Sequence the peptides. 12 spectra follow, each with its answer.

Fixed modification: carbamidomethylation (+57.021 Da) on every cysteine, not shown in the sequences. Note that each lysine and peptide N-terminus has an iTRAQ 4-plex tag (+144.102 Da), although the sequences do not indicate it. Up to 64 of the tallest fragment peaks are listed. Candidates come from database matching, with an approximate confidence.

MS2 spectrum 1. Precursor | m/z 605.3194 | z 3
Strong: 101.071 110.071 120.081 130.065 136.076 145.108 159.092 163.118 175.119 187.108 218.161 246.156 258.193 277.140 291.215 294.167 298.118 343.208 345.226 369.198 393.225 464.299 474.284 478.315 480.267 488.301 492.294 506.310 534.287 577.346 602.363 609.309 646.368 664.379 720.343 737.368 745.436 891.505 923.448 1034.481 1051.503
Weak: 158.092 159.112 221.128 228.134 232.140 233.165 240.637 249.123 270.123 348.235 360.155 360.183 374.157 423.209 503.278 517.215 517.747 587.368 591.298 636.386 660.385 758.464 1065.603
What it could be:
  TFLASVQWQEHRPA - secure
Modified residues: only the fixed ones; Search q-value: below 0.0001; Protein match: Lysosomal alpha-mannosidase (Man2b1, O09159); Measured neutral mass: 1812.936 Da
Annotation: 187.108 (y2) | 343.208 (y3) | 480.267 (y4) | 240.637 (y4 2+) | 609.309 (y5) | 737.368 (y6) | 923.448 (y7) | 1051.503 (y8) | 246.156 (b1) | 393.225 (b2) | 506.310 (b3) | 577.346 (b4) | 664.379 (b5) | 891.505 (b7) | 591.298 (y5-H2O) | 720.343 (y6-NH3) | 360.183 (y6-H2O 2+) | 1034.481 (y8-NH3) | 517.747 (y8-NH3 2+) | 488.301 (b3-H2O) | 646.368 (b5-H2O) | 745.436 (b6-H2O) | 218.161 (a1) | 478.315 (a3) | 636.386 (a5) | 228.134 (int(VQ)) | 294.167 (int(HR)) | 423.209 (int(EHR)) | 101.071 (imm(Q)) | 110.071 (imm(H)) | 120.081 (imm(F)) | 159.092 (imm(W)) | 145.108 (cleaved tag)

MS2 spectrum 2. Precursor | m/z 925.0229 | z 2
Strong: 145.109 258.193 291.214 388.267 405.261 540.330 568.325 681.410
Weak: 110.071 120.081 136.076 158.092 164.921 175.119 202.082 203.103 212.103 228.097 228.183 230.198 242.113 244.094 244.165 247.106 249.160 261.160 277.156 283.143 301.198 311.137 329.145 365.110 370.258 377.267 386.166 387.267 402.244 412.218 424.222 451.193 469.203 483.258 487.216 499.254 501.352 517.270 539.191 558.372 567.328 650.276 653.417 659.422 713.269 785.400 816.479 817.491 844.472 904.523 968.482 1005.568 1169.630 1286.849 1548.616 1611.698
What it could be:
  LFYIYTSGTTGLPK - secure
Modified residues: only the fixed ones; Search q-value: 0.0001; Measured neutral mass: 1848.031 Da
Annotation: 291.214 (y1) | 388.267 (y2) | 501.352 (y3) | 558.372 (y4) | 659.422 (y5) | 817.491 (y7) | 904.523 (y8) | 1005.568 (y9) | 258.193 (b1) | 405.261 (b2) | 568.325 (b3) | 681.410 (b4) | 844.472 (b5) | 370.258 (y2-H2O) | 230.198 (a1) | 377.267 (a2) | 540.330 (a3) | 653.417 (a4) | 816.479 (a5) | 203.103 (int(TT)) | 249.160 (int(YI-CO)) | 277.156 (int(YI)) | 283.143 (int(FY-CO)) | 311.137 (int(FY)) | 424.222 (int(FYI)) | 120.081 (imm(F)) | 136.076 (imm(Y)) | 145.109 (cleaved tag)

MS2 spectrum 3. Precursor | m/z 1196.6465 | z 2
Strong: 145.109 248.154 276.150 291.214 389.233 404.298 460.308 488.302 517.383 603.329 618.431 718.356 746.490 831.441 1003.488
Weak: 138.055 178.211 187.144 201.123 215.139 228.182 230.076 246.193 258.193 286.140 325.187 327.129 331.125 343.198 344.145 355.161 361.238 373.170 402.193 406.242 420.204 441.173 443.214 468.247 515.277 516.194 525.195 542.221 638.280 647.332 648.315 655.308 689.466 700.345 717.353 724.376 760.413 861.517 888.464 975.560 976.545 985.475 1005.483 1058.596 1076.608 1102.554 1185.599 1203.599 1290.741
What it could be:
  MLVDDIGDVTITNDGATILK - secure
Modified residues: only the fixed ones; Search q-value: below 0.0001; Protein match: T-complex protein 1 subunit alpha (Tcp1, P11983); Measured neutral mass: 2391.278 Da
Annotation: 291.214 (y1) | 404.298 (y2) | 517.383 (y3) | 618.431 (y4) | 689.466 (y5) | 746.490 (y6) | 861.517 (y7) | 975.560 (y8) | 1076.608 (y9) | 1290.741 (y11) | 276.150 (b1) | 389.233 (b2) | 488.302 (b3) | 603.329 (b4) | 718.356 (b5) | 831.441 (b6) | 888.464 (b7) | 1003.488 (b8) | 1102.554 (b9) | 1203.599 (b10) | 1058.596 (y9-H2O) | 700.345 (b5-H2O) | 985.475 (b8-H2O) | 1185.599 (b10-H2O) | 248.154 (a1) | 361.238 (a2) | 460.308 (a3) | 187.144 (int(TI-CO)) | 201.123 (int(VT)) | 215.139 (int(TI)) | 230.076 (int(ND)) | 286.140 (int(DIG)) | 331.125 (int(TND)) | 343.198 (int(GATI)) | 344.145 (int(DDI)) | 373.170 (int(GDVT)) | 443.214 (int(LVDD)) | 145.109 (cleaved tag)

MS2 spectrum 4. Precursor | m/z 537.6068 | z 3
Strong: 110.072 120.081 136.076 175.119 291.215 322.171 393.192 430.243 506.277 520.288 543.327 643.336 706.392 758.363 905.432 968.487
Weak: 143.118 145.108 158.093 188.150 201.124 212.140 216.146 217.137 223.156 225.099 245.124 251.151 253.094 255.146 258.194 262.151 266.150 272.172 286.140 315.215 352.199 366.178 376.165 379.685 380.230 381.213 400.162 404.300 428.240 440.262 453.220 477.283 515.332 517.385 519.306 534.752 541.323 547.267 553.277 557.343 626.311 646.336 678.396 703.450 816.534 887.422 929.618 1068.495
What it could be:
  AVDLYFDHLMSR - secure
Modified residues: only the fixed ones; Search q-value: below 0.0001; Protein match: Beta-galactosidase (Glb1l2, A0A0R4J0L1); Measured neutral mass: 1609.799 Da
Annotation: 175.119 (y1) | 262.151 (y2) | 393.192 (y3) | 506.277 (y4) | 643.336 (y5) | 322.171 (y5 2+) | 758.363 (y6) | 379.685 (y6 2+) | 905.432 (y7) | 453.220 (y7 2+) | 1068.495 (y8) | 534.752 (y8 2+) | 216.146 (b1) | 315.215 (b2) | 430.243 (b3) | 543.327 (b4) | 706.392 (b5) | 968.487 (b7) | 553.277 (b8 2+) | 158.093 (y1-NH3) | 245.124 (y2-NH3) | 376.165 (y3-NH3) | 626.311 (y5-NH3) | 887.422 (y7-H2O) | 188.150 (a1) | 515.332 (a4) | 678.396 (a5) | 223.156 (int(HL-CO)) | 225.099 (int(DH-CO)) | 251.151 (int(HL)) | 253.094 (int(DH)) | 366.178 (int(DHL)) | 400.162 (int(FDH)) | 110.072 (imm(H)) | 120.081 (imm(F)) | 136.076 (imm(Y)) | 145.108 (cleaved tag)

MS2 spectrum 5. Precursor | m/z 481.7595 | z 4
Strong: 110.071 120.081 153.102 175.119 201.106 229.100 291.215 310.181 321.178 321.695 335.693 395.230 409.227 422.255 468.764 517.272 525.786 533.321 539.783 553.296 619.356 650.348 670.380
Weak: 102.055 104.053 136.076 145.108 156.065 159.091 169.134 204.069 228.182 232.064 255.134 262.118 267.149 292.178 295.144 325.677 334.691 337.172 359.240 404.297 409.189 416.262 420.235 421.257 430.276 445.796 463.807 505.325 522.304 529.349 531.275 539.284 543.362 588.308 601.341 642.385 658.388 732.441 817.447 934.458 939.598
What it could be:
  FAGLHFFNPVPMMK - secure
Modified residues: only the fixed ones; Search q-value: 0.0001; Protein match: Hydroxyacyl-coenzyme A dehydrogenase, mitochondrial (Hadh, Q61425); Measured neutral mass: 1923.009 Da
Annotation: 291.215 (y1) | 422.255 (y2) | 553.296 (y3) | 650.348 (y4) | 325.677 (y4 2+) | 292.178 (b1) | 420.235 (b3) | 533.321 (b4) | 670.380 (b5) | 335.693 (b5 2+) | 817.447 (b6) | 409.227 (b6 2+) | 539.783 (b8 2+) | 588.308 (b9 2+) | 531.275 (b8-NH3 2+) | 505.325 (a4) | 642.385 (a5) | 201.106 (int(PM-CO)) | 229.100 (int(PM)) | 262.118 (int(FN)) | 267.149 (int(FF-CO)) | 295.144 (int(FF)) | 409.189 (int(FFN)) | 104.053 (imm(M)) | 110.071 (imm(H)) | 120.081 (imm(F)) | 145.108 (cleaved tag)

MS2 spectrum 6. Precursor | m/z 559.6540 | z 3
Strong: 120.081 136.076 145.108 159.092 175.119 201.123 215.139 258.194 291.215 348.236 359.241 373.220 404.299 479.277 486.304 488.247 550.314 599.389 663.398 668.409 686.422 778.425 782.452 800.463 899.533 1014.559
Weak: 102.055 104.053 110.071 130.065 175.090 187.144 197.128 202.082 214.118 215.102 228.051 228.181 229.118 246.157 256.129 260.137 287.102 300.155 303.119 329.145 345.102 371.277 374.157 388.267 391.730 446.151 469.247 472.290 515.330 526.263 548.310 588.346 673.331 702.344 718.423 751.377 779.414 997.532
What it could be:
  ILDISNVDLAMGK - secure
Modified residues: only the fixed ones; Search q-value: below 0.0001; Protein match: Mitochondrial import inner membrane translocase subunit TIM44 (Timm44, O35857); Measured neutral mass: 1675.940 Da
Annotation: 291.215 (y1) | 348.236 (y2) | 479.277 (y3) | 550.314 (y4) | 663.398 (y5) | 778.425 (y6) | 258.194 (b1) | 371.277 (b2) | 486.304 (b3) | 599.389 (b4) | 686.422 (b5) | 800.463 (b6) | 899.533 (b7) | 1014.559 (b8) | 668.409 (b5-H2O) | 782.452 (b6-H2O) | 997.532 (b8-NH3) | 201.123 (int(IS)) | 202.082 (int(SN)) | 214.118 (int(NV)) | 215.102 (int(VD)) | 229.118 (int(LD)) | 300.155 (int(DLA)) | 329.145 (int(NVD)) | 104.053 (imm(M)) | 145.108 (cleaved tag)

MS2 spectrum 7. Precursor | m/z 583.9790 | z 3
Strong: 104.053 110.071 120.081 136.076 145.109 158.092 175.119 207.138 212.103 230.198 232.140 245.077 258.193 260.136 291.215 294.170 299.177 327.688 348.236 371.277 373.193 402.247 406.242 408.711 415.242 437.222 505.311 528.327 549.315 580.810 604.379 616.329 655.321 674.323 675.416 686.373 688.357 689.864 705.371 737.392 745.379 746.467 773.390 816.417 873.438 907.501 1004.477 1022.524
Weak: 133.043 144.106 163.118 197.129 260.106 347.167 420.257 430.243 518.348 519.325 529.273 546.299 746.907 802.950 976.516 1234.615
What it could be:
  AAQLCGAGMAAVVDK - secure
Modified residues: only the fixed ones; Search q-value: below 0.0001; Protein match: Hexokinase-2 (Hk2, O08528); Measured neutral mass: 1748.915 Da
Annotation: 291.215 (y1) | 406.242 (y2) | 505.311 (y3) | 604.379 (y4) | 675.416 (y5) | 415.242 (b3) | 528.327 (b4) | 688.357 (b5) | 745.379 (b6) | 816.417 (b7) | 873.438 (b8) | 1004.477 (b9) | 430.243 (y7-H2O 2+) | 260.106 (int(AGM)) | 373.193 (int(MAAV)) | 104.053 (imm(M)) | 133.043 (imm(C(cam))) | 145.109 (cleaved tag)

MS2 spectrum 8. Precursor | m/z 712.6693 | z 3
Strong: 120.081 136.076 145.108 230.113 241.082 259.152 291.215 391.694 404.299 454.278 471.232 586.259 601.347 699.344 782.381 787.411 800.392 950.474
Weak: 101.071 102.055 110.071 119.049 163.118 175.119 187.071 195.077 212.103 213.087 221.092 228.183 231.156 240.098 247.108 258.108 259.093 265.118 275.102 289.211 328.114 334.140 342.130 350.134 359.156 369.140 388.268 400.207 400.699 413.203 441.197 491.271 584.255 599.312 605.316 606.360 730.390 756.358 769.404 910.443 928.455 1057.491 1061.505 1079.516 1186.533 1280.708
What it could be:
  NPDDITQEEYGEFYK - secure
Modified residues: only the fixed ones; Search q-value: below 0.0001; Protein match: Heat shock protein HSP 90-beta (Hsp90ab1, P11499); Measured neutral mass: 2134.986 Da
Annotation: 291.215 (y1) | 454.278 (y2) | 601.347 (y3) | 730.390 (y4) | 787.411 (y5) | 950.474 (y6) | 1079.516 (y7) | 259.152 (b1) | 471.232 (b3) | 586.259 (b4) | 699.344 (b5) | 800.392 (b6) | 928.455 (b7) | 1057.491 (b8) | 1186.533 (b9) | 769.404 (y5-H2O) | 1061.505 (y7-H2O) | 782.381 (b6-H2O) | 910.443 (b7-H2O) | 231.156 (a1) | 187.071 (int(GE)) | 212.103 (int(TQ-H2O)) | 213.087 (int(PD)) | 221.092 (int(YG)) | 230.113 (int(TQ)) | 240.098 (int(QE-H2O)) | 241.082 (int(EE-H2O)) | 258.108 (int(QE)) | 259.093 (int(EE)) | 328.114 (int(PDD)) | 334.140 (int(GEF)) | 350.134 (int(EYG)) | 359.156 (int(TQE)) | 441.197 (int(PDDI)) | 101.071 (imm(Q)) | 102.055 (imm(E)) | 120.081 (imm(F)) | 136.076 (imm(Y)) | 145.108 (cleaved tag)

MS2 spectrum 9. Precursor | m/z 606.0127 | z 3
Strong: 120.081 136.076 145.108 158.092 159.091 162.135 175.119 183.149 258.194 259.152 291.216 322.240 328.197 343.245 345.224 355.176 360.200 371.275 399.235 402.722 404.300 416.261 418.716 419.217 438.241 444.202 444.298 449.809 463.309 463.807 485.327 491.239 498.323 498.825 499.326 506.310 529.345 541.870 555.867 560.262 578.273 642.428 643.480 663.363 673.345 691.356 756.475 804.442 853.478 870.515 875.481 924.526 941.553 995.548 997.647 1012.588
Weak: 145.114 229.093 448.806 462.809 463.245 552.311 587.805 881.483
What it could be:
  NTMSLLAANNLLAGLR - secure
Modified residues: only the fixed ones; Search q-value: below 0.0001; Protein match: Glyoxylate reductase/hydroxypyruvate reductase (Grhpr, Q91Z53); Measured neutral mass: 1815.016 Da
Annotation: 175.119 (y1) | 345.224 (y3) | 416.261 (y4) | 529.345 (y5) | 642.428 (y6) | 756.475 (y7) | 870.515 (y8) | 941.553 (y9) | 1012.588 (y10) | 259.152 (b1) | 360.200 (b2) | 491.239 (b3) | 578.273 (b4) | 691.356 (b5) | 804.442 (b6) | 875.481 (b7) | 158.092 (y1-NH3) | 328.197 (y3-NH3) | 399.235 (y4-NH3) | 924.526 (y9-NH3) | 560.262 (b4-H2O) | 673.345 (b5-H2O) | 463.245 (a3) | 663.363 (a5) | 229.093 (int(NN)) | 145.108 (cleaved tag)

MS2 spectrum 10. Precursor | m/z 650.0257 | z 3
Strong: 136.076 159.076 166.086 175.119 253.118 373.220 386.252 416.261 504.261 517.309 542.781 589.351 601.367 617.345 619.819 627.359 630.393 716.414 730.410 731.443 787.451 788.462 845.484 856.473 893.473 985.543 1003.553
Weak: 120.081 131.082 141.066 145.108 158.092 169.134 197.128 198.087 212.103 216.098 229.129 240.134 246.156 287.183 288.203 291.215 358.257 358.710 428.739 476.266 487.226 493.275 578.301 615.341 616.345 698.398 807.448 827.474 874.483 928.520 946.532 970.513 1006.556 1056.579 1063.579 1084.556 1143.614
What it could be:
  LDMLVASAGTGGTITGIAR - secure
Modified residues: only the fixed ones; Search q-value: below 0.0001; Protein match: Cystathionine beta-synthase (Cbs, Q91WT9); Measured neutral mass: 1947.055 Da
Annotation: 175.119 (y1) | 246.156 (y2) | 416.261 (y4) | 517.309 (y5) | 630.393 (y6) | 731.443 (y7) | 788.462 (y8) | 845.484 (y9) | 946.532 (y10) | 1003.553 (y11) | 373.220 (b2) | 504.261 (b3) | 617.345 (b4) | 716.414 (b5) | 787.451 (b6) | 874.483 (b7) | 158.092 (y1-NH3) | 229.129 (y2-NH3) | 827.474 (y9-H2O) | 928.520 (y10-H2O) | 985.543 (y11-H2O) | 493.275 (y11-H2O 2+) | 1056.579 (y12-H2O) | 1143.614 (y13-H2O) | 698.398 (b5-H2O) | 856.473 (b7-H2O) | 476.266 (a3) | 589.351 (a4) | 131.082 (int(AS-CO)) | 141.066 (int(AS-H2O)) | 159.076 (int(AS)) | 198.087 (int(SAG-H2O)) | 216.098 (int(SAG)) | 145.108 (cleaved tag)

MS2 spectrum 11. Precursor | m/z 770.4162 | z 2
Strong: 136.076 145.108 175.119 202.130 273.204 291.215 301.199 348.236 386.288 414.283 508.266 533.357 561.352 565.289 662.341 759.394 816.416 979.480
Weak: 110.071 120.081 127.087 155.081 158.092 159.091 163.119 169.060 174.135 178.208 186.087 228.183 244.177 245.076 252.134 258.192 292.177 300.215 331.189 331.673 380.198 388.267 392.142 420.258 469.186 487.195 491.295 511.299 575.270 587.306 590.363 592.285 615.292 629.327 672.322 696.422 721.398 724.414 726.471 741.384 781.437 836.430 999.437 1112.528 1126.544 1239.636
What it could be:
  GVLFYGPPGCGK - secure
Modified residues: only the fixed ones; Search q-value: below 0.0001; Protein match: Transitional endoplasmic reticulum ATPase (Vcp, Q01853); Measured neutral mass: 1538.818 Da
Annotation: 291.215 (y1) | 348.236 (y2) | 508.266 (y3) | 565.289 (y4) | 662.341 (y5) | 759.394 (y6) | 380.198 (y6 2+) | 816.416 (y7) | 979.480 (y8) | 1126.544 (y9) | 1239.636 (y10) | 202.130 (b1) | 301.199 (b2) | 414.283 (b3) | 561.352 (b4) | 724.414 (b5) | 781.437 (b6) | 174.135 (a1) | 273.204 (a2) | 386.288 (a3) | 533.357 (a4) | 696.422 (a5) | 127.087 (int(GP-CO)) | 155.081 (int(GP)) | 252.134 (int(GPP)) | 469.186 (int(PPGCG)) | 120.081 (imm(F)) | 136.076 (imm(Y)) | 145.108 (cleaved tag)

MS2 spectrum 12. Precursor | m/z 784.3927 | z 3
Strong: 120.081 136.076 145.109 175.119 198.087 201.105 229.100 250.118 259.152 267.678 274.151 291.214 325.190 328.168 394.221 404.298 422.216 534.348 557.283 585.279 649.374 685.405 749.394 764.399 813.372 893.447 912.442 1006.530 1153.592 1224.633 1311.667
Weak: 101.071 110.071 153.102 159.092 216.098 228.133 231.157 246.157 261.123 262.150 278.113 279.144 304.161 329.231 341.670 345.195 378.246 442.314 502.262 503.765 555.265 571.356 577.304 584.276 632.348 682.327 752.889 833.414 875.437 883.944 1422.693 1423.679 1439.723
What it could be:
  NYYPMVQSAFIEDDKSR - secure
Modified residues: only the fixed ones; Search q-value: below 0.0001; Protein match: Epididymis-specific alpha-mannosidase (Man2b2, O54782); Measured neutral mass: 2350.156 Da
Annotation: 175.119 (y1) | 262.150 (y2) | 534.348 (y3) | 267.678 (y3 2+) | 649.374 (y4) | 325.190 (y4 2+) | 764.399 (y5) | 893.447 (y6) | 1006.530 (y7) | 503.765 (y7 2+) | 1153.592 (y8) | 577.304 (y8 2+) | 1224.633 (y9) | 1311.667 (y10) | 1439.723 (y11) | 883.944 (y14 2+) | 259.152 (b1) | 422.216 (b2) | 585.279 (b3) | 682.327 (b4) | 813.372 (b5) | 912.442 (b6) | 632.348 (y4-NH3) | 875.437 (y6-H2O) | 1422.693 (y11-NH3) | 231.157 (a1) | 394.221 (a2) | 557.283 (a3) | 198.087 (int(QS-H2O)) | 201.105 (int(PM-CO)) | 216.098 (int(QS)) | 228.133 (int(VQ)) | 229.100 (int(PM)) | 261.123 (int(YP)) | 328.168 (int(PMV)) | 101.071 (imm(Q)) | 120.081 (imm(F)) | 136.076 (imm(Y)) | 145.109 (cleaved tag)

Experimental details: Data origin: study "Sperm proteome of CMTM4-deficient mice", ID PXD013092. Organism(s): Mus musculus. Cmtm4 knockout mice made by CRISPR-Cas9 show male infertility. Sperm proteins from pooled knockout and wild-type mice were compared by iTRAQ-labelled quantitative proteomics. Sample details: material: sperm; itraq mix: Cmtm4 knockout and wild type. The enzyme used for digestion was trypsin. The instrument used was Q Exactive.